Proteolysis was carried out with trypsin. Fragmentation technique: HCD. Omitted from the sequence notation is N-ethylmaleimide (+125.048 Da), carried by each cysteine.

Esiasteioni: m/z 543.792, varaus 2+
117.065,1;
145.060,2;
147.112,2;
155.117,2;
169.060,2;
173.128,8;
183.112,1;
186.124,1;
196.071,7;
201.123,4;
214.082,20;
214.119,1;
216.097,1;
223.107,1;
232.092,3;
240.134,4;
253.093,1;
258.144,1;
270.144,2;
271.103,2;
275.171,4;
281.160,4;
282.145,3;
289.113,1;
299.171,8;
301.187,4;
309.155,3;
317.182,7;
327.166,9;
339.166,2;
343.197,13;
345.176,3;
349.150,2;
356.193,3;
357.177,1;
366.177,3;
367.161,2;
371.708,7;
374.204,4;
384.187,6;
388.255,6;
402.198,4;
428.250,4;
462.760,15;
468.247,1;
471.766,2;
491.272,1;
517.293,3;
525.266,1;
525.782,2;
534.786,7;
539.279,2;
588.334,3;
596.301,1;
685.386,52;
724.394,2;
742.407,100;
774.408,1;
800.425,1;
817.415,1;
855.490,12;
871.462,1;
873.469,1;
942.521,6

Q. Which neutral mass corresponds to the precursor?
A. Take the m/z, subtract 1.00728, multiply what remains by 2, and you get 1085.569 Da.

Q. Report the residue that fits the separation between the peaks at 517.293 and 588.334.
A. The spacing of 71.041 matches alanine (A), whose residue mass is 71.037.

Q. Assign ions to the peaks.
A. 742.407 (y8), 685.386 (y7), 214.082 (b3-H2O), 462.760 (y10-H2O++), 343.197 (y7++), 855.490 (y9), 327.166 (b4-H2O), 317.182 (a4), 371.708 (y8++), 534.786 (p-H2O++), 388.255 (y4), 942.521 (y10), 384.187 (b5-H2O), 275.171 (y3), 201.123 (y2-NH3), 402.198 (b5), 428.250 (y9++), 374.204 (a5), 232.092 (b3), 517.293 (y5), 345.176 (b4), 588.334 (y6), 145.060 (b2), 147.112 (y1), 471.766 (y10++), 724.394 (y8-H2O), 539.279 (int(PAELGA)), 468.247 (int(PAELG)), 258.144 (y3-NH3), 117.065 (a2)

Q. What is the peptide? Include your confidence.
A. GSSLGPAELGAK - 99%

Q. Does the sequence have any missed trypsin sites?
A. There are none.

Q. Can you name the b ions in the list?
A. b2, b3, b4 and b5.

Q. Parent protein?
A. BY PROTMAP: gi|342319354|gb|EGU11303.1| Fatty acid synthase [Rhodotorula glutinis ATCC 204091] (FGENESH: predicted gene_1.266, A0A0K3C7H0, Rhodotorula toruloides), residues 325 to 336; number of other genes with the same peptide: 2.